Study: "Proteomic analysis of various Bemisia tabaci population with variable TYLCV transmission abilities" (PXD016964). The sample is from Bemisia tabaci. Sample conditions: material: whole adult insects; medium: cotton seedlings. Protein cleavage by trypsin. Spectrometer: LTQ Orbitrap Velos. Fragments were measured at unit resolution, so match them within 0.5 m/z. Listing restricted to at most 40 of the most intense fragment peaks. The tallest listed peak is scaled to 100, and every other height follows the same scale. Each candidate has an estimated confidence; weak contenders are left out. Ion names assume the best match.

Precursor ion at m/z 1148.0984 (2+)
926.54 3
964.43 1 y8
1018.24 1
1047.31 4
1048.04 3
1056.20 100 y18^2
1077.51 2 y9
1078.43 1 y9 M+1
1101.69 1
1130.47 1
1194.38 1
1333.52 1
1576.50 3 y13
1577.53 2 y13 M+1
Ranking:
  LAPPLNINEQQLNDC(+45.99)VNIIK: 90%
PTMs: methylthio (MMTS) blocking on C15; Chemical formula: C99H167N27O31S2; Source protein: Ornithine aminotransferase (BEMITA_LOCUS4368, A0A9P0A677); Residues: 416-435; Order taken from the database: L1-A2, P3-I7, N8-Q11, N13-K20